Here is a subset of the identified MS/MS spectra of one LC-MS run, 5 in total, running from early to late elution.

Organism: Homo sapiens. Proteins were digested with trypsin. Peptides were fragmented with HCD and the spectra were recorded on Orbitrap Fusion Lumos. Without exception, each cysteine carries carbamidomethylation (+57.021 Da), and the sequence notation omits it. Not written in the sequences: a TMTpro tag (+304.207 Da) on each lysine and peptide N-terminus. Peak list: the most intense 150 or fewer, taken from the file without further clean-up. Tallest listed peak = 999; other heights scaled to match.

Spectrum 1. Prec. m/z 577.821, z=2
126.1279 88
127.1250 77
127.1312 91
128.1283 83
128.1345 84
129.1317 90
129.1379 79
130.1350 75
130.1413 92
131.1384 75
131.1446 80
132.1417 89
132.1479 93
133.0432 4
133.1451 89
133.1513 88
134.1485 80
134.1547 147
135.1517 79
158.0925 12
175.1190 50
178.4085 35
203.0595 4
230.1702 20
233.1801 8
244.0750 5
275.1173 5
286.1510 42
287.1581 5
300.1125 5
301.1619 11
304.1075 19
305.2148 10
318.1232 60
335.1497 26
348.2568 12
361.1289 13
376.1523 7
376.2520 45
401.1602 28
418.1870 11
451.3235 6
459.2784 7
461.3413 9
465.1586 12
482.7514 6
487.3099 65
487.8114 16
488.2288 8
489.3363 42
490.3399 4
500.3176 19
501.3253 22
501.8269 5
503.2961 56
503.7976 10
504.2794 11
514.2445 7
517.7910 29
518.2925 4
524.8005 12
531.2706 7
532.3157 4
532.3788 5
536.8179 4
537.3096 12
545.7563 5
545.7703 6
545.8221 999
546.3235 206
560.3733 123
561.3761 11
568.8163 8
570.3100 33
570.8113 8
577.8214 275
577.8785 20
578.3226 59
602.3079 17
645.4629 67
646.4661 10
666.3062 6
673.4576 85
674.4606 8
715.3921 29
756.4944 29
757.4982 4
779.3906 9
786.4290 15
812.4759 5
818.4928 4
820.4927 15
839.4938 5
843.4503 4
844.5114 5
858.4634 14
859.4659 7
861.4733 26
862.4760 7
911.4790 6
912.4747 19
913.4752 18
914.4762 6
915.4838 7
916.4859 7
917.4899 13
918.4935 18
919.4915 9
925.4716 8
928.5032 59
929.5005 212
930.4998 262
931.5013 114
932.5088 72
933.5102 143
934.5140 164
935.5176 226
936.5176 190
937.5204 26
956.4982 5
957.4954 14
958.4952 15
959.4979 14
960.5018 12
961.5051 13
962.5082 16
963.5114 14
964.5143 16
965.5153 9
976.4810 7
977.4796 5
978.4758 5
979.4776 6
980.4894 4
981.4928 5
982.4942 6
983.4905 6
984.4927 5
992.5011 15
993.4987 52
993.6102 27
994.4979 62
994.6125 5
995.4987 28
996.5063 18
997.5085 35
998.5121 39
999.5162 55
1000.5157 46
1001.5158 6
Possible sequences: {"ALAIM[Oxidation]CR": 0.90}
Peak labels:
126.1279 → reporter
127.1250 → reporter
127.1312 → reporter
128.1283 → reporter
128.1345 → reporter
129.1317 → reporter
129.1379 → reporter
130.1350 → reporter
130.1413 → reporter
131.1384 → reporter
131.1446 → reporter
132.1417 → reporter
132.1479 → reporter
133.0432 → imm. C(cam)
133.1451 → reporter
133.1513 → reporter
134.1485 → reporter
134.1547 → reporter
135.1517 → reporter
158.0925 → y1-17
175.1190 → y1
305.2148 → tag ion
318.1232 → y2-17
335.1497 → y2
348.2568 → a1
376.2520 → b1
418.1870 → y3-64
461.3413 → a2
465.1586 → y3-17
489.3363 → b2
490.3399 → b2 M+1
531.2706 → y4-64
532.3788 → a3
545.8221 → precursor-64^2
546.3235 → precursor-64^2 M+1
560.3733 → b3
561.3761 → b3 M+1
568.8163 → precursor-18^2
577.8214 → precursor^2
578.3226 → precursor^2 M+1
602.3079 → y5-64
645.4629 → a4
646.4661 → a4 M+1
666.3062 → y5
673.4576 → b4
674.4606 → b4 M+1
715.3921 → y6-64
756.4944 → b5-64
757.4982 → b5-64 M+1
779.3906 → y6
820.4927 → b5
962.5082 → b6-18
963.5114 → b6-18 M+1
964.5143 → b6-18 M+2
965.5153 → b6-18 M+3

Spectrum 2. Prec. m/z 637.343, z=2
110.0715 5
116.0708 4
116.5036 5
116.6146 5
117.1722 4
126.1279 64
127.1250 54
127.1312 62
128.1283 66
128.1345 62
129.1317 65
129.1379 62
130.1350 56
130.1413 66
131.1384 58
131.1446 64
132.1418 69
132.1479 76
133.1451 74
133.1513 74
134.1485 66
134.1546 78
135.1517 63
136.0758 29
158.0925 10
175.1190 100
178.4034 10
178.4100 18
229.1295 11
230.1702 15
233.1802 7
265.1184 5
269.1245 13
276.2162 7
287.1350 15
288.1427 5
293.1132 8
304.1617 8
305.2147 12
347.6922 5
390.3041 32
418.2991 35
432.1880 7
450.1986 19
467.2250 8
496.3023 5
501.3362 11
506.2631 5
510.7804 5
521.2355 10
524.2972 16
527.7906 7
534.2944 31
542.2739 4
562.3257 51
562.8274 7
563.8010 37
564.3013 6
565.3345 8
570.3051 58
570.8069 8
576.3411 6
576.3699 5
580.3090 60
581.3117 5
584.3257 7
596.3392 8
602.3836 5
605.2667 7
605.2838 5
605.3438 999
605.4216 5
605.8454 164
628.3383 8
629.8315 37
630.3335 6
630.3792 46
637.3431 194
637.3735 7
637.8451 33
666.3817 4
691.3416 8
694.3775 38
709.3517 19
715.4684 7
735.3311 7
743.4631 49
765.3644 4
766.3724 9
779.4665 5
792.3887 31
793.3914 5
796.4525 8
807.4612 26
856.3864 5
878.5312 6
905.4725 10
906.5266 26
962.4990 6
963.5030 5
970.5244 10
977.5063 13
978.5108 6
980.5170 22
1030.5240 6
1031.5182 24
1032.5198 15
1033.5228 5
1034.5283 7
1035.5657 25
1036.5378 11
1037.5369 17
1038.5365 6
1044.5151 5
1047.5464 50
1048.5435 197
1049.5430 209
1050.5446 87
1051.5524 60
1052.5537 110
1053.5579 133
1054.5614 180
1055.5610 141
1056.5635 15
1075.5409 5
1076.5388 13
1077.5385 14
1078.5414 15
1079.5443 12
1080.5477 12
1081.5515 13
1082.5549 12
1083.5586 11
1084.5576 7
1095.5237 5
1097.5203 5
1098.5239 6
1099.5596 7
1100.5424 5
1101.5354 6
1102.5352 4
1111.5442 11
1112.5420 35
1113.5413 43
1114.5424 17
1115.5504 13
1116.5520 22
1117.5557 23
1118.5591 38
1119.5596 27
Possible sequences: {"LM[Oxidation]ELYER": 0.90}
Peak labels:
126.1279 → reporter
127.1250 → reporter
127.1312 → reporter
128.1283 → reporter
128.1345 → reporter
129.1317 → reporter
129.1379 → reporter
130.1350 → reporter
130.1413 → reporter
131.1384 → reporter
131.1446 → reporter
132.1418 → reporter
132.1479 → reporter
133.1451 → reporter
133.1513 → reporter
134.1485 → reporter
134.1546 → reporter
135.1517 → reporter
136.0758 → imm. Y
158.0925 → y1-17
175.1190 → y1
287.1350 → y2-17
304.1617 → y2
305.2147 → tag ion
390.3041 → a1
418.2991 → b1
450.1986 → y3-17
467.2250 → y3
501.3362 → b2-64
565.3345 → b2
580.3090 → y4
581.3117 → y4 M+1
605.3438 → precursor-64^2
605.8454 → precursor-64^2 M+1
628.3383 → precursor-18^2
630.3792 → b3-64
637.3431 → precursor^2
637.8451 → precursor^2 M+1
666.3817 → a3
691.3416 → y5-18
694.3775 → b3
709.3517 → y5
743.4631 → b4-64
779.4665 → a4
792.3887 → y6-64
793.3914 → y6-64 M+1
807.4612 → b4
856.3864 → y6
906.5266 → b5-64
970.5244 → b5
1035.5657 → b6-64
1081.5515 → b6-18
1082.5549 → b6-18 M+1
1083.5586 → b6-18 M+2
1084.5576 → b6-18 M+3
1099.5596 → b6

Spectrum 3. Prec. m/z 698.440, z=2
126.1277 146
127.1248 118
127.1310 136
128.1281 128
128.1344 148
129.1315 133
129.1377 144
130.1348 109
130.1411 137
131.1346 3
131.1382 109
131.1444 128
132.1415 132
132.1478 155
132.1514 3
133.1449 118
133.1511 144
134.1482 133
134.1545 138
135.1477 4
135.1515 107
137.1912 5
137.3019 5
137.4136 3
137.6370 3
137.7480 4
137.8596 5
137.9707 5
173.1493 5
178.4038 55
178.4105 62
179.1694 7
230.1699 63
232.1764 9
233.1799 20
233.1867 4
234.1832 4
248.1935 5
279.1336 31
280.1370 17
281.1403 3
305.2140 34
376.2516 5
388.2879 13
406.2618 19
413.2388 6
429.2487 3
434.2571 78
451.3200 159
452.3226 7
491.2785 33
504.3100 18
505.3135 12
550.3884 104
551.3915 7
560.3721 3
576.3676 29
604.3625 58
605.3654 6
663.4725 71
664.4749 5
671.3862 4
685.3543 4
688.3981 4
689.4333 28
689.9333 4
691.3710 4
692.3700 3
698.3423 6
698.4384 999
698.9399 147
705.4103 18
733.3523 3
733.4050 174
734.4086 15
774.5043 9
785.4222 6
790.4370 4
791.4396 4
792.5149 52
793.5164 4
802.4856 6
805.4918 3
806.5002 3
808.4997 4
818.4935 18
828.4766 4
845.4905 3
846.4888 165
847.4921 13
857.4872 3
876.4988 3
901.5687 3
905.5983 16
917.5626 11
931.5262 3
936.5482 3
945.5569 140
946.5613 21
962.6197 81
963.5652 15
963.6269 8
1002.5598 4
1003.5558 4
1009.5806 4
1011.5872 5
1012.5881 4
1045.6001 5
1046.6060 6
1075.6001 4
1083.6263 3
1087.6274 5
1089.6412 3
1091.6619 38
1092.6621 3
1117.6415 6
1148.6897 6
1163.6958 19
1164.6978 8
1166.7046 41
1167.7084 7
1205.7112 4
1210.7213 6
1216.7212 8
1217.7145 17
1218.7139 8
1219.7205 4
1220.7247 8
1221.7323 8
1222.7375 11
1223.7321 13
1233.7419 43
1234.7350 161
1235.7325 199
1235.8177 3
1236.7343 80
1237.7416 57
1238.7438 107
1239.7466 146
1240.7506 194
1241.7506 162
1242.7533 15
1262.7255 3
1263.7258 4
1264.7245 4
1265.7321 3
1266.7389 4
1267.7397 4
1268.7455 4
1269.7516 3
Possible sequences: {"EGLEIVK": 0.99}
Peak labels:
126.1277 → reporter
127.1248 → reporter
127.1310 → reporter
128.1281 → reporter
128.1344 → reporter
129.1315 → reporter
129.1377 → reporter
130.1348 → reporter
130.1411 → reporter
131.1346 → reporter
131.1382 → reporter
131.1444 → reporter
132.1415 → reporter
132.1478 → reporter
132.1514 → reporter
133.1449 → reporter
133.1511 → reporter
134.1482 → reporter
134.1545 → reporter
135.1477 → reporter
135.1515 → reporter
305.2140 → tag ion
406.2618 → a1
413.2388 → internal GLEI
434.2571 → b1
451.3200 → y1
452.3226 → y1 M+1
491.2785 → b2
550.3884 → y2
551.3915 → y2 M+1
576.3676 → a3
604.3625 → b3
605.3654 → b3 M+1
663.4725 → y3
664.4749 → y3 M+1
689.4333 → precursor-18^2
689.9333 → precursor-18^2 M+1
698.4384 → precursor^2
698.9399 → precursor^2 M+1
705.4103 → a4
733.4050 → b4
734.4086 → b4 M+1
774.5043 → y4-18
792.5149 → y4
793.5164 → y4 M+1
818.4935 → a5
828.4766 → b5-18
846.4888 → b5
847.4921 → b5 M+1
905.5983 → y5
917.5626 → a6
945.5569 → b6
946.5613 → b6 M+1
962.6197 → y6
963.6269 → y6 M+1

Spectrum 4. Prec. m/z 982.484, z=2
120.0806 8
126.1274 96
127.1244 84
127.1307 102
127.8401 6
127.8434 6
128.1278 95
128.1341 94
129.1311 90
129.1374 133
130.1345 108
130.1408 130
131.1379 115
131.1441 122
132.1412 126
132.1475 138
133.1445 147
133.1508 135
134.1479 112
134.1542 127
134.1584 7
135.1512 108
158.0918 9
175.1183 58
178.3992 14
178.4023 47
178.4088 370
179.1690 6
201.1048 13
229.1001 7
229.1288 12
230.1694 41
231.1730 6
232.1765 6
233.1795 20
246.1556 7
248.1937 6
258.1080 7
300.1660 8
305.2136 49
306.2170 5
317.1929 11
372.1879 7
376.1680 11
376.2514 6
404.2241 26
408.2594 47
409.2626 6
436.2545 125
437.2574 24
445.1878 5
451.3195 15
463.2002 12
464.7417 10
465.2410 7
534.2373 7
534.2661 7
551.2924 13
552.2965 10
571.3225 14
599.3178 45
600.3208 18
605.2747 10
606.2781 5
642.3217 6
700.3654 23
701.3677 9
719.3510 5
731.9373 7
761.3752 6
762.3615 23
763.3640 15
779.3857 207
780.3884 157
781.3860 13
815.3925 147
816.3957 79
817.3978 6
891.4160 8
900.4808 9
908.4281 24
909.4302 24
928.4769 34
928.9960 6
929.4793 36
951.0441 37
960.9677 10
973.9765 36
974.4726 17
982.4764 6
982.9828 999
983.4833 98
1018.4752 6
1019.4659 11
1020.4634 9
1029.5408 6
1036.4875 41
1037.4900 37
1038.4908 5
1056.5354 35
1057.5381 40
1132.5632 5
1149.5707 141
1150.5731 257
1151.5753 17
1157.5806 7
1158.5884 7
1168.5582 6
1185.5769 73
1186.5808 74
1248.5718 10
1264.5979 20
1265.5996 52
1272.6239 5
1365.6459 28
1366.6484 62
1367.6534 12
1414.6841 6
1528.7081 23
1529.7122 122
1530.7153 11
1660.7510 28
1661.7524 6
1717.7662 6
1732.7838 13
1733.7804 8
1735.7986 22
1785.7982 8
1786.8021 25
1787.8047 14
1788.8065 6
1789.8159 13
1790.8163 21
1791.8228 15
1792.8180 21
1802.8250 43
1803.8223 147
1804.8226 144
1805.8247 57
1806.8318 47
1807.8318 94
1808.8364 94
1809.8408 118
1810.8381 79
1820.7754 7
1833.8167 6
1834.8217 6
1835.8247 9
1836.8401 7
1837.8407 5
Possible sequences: {"MYTDIQEPMFSAAR": 0.99}
Peak labels:
120.0806 → imm. F
126.1274 → reporter
127.1244 → reporter
127.1307 → reporter
128.1278 → reporter
128.1341 → reporter
129.1311 → reporter
129.1374 → reporter
130.1345 → reporter
130.1408 → reporter
131.1379 → reporter
131.1441 → reporter
132.1412 → reporter
132.1475 → reporter
133.1445 → reporter
133.1508 → reporter
134.1479 → reporter
134.1542 → reporter
134.1584 → reporter
135.1512 → reporter
158.0918 → y1-17
175.1183 → y1
201.1048 → internal PM-28
229.1001 → internal PM
229.1288 → y2-17
246.1556 → y2
258.1080 → internal QE
300.1660 → y3-17
305.2136 → tag ion
306.2170 → tag ion M+1
317.1929 → y3
376.1680 → internal PMF
404.2241 → y4
408.2594 → a1
409.2626 → a1 M+1
436.2545 → b1
437.2574 → b1 M+1
463.2002 → internal PMFS
534.2373 → internal PMFSA
534.2661 → y5-17
551.2924 → y5
571.3225 → a2
599.3178 → b2
600.3208 → b2 M+1
605.2747 → internal PMFSAA
606.2781 → internal PMFSAA M+1
700.3654 → b3
701.3677 → b3 M+1
761.3752 → y7-18
762.3615 → y7-17
763.3640 → y7-17 M+1
779.3857 → y7
780.3884 → y7 M+1
781.3860 → y7 M+2
815.3925 → b4
816.3957 → b4 M+1
817.3978 → b4 M+2
900.4808 → a5
908.4281 → y8
909.4302 → y8 M+1
928.4769 → b5
929.4793 → b5 M+1
973.9765 → precursor-17^2
974.4726 → precursor-17^2 M+1
982.4764 → precursor^2
1018.4752 → y9-18
1019.4659 → y9-17
1020.4634 → y9-17 M+1
1036.4875 → y9
1037.4900 → y9 M+1
1038.4908 → y9 M+2
1056.5354 → b6
1057.5381 → b6 M+1
1149.5707 → y10
1157.5806 → a7
1158.5884 → a7 M+1
1168.5582 → b7-17
1185.5769 → b7
1186.5808 → b7 M+1
1264.5979 → y11
1265.5996 → b8-17
1365.6459 → y12
1528.7081 → y13

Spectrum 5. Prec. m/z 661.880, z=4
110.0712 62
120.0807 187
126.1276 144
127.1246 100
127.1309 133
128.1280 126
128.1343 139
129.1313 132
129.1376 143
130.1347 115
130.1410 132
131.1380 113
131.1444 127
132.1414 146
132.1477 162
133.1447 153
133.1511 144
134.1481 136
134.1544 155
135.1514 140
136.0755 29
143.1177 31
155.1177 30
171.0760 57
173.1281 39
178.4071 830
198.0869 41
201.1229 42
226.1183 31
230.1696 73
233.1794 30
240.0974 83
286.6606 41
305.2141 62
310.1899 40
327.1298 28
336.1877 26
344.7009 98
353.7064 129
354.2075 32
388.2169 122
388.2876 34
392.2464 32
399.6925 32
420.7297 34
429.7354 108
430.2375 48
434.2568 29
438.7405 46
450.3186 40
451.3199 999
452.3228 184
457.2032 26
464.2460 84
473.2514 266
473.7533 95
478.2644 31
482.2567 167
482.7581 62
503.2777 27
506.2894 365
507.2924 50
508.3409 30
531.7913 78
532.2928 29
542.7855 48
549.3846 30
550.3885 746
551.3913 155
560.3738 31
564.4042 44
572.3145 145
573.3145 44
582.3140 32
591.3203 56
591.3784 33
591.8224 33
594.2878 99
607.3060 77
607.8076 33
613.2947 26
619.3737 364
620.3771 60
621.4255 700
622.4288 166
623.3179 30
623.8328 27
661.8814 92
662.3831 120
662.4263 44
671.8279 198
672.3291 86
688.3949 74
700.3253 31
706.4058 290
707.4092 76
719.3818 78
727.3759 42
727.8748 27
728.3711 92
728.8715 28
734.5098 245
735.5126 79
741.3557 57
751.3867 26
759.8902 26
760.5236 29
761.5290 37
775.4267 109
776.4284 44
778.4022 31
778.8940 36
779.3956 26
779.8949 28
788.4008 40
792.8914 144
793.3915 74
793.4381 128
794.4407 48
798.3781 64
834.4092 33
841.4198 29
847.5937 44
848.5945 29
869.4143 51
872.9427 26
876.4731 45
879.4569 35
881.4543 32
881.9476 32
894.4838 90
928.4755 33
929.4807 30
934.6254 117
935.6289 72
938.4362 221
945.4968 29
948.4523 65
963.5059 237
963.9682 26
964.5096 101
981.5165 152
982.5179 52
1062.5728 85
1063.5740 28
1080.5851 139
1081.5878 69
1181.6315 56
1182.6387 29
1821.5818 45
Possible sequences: {"SNLSSTSVTTNGTGVSLLAVK": 0.99}
Peak labels:
126.1276 → reporter
127.1246 → reporter
127.1309 → reporter
128.1280 → reporter
128.1343 → reporter
129.1313 → reporter
129.1376 → reporter
130.1347 → reporter
130.1410 → reporter
131.1380 → reporter
131.1444 → reporter
132.1414 → reporter
132.1477 → reporter
133.1447 → reporter
133.1511 → reporter
134.1481 → reporter
134.1544 → reporter
135.1514 → reporter
173.1281 → internal LS-28
201.1229 → internal LS
305.2141 → tag ion
392.2464 → b1
451.3199 → y1
452.3228 → y1 M+1
506.2894 → b2
507.2924 → y18^4
508.3409 → y7-18^2
550.3885 → y2
551.3913 → y2 M+1
591.3784 → a3
619.3737 → b3
620.3771 → b3 M+1
621.4255 → y3
622.4288 → y3 M+1
661.8814 → precursor^4
688.3949 → b4-18
706.4058 → b4
707.4092 → b4 M+1
734.5098 → y4
735.5126 → y4 M+1
775.4267 → b5-18
776.4284 → b5-18 M+1
793.4381 → b5
794.4407 → b5 M+1
847.5937 → y5
848.5945 → y5 M+1
876.4731 → b6-18
894.4838 → b6
934.6254 → y6
935.6289 → y6 M+1
963.5059 → b7-18
964.5096 → b7-18 M+1
981.5165 → b7
982.5179 → b7 M+1
1062.5728 → b8-18
1063.5740 → b8-18 M+1
1080.5851 → b8
1081.5878 → b8 M+1
1181.6315 → b9
1182.6387 → b9 M+1